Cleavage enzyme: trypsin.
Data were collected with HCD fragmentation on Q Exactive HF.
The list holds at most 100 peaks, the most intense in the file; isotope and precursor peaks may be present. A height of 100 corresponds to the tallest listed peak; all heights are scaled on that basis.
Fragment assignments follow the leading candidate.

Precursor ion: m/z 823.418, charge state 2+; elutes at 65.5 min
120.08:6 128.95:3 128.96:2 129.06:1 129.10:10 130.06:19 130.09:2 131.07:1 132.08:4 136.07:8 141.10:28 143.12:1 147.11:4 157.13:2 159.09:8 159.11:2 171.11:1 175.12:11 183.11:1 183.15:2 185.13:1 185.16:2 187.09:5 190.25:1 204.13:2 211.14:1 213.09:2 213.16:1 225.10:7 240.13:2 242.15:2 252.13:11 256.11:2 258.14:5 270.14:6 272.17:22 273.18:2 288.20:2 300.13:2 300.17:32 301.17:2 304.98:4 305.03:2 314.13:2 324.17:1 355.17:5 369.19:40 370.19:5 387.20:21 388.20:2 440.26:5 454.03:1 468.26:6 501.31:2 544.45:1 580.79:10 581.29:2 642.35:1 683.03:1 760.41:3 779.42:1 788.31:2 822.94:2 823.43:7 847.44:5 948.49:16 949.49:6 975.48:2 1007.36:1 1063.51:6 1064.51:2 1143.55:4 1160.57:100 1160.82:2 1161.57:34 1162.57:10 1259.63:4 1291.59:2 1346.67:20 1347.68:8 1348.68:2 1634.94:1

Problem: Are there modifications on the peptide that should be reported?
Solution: Yes - deamidation on N6 and carbamidomethylation on C9.

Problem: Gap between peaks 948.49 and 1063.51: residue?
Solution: The two peaks differ by 115.02; this matches asparagine (N) with deamidation, residue mass 115.03.

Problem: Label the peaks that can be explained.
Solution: 159.09 -> imm W; 175.12 -> y1; 213.09 -> int PN(+0.98); 272.17 -> a2; 273.18 -> a2 M+1; 300.17 -> b2; 301.17 -> b2 M+1; 314.13 -> int PN(+0.98)T; 369.19 -> b3-H2O; 370.19 -> b3-H2O M+1; 387.20 -> b3; 388.20 -> b3 M+1; 468.26 -> b4-H2O; 501.31 -> y4; 580.79 -> y10^2+; 581.29 -> y10^2+ M+1; 760.41 -> y6; 847.44 -> y7; 948.49 -> y8; 949.49 -> y8 M+1; 1063.51 -> y9; 1160.57 -> y10; 1161.57 -> y10 M+1; 1162.57 -> y10 M+2; 1259.63 -> y11; 1346.67 -> y12; 1347.68 -> y12 M+1; 1348.68 -> y12 M+2

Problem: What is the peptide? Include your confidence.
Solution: IWSVPN(+0.98)TSC(+57.02)VQVVR [0.99]

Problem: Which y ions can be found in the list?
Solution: y1, y4, y6, y7, y8, y9, y10, y11 and y12.

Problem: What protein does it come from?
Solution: Pre-mRNA-processing factor 19 (Prpf19, Q99KP6), residues 290 to 303.

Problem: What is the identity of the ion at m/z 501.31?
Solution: The peak at m/z 501.31 is assigned to y4, which represents the last 4 residues (QVVR), charge 1+.

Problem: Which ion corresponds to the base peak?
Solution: m/z 1160.57 is labelled y10, which refers to the last 10 residues (PNTSCVQVVR), charge 1+.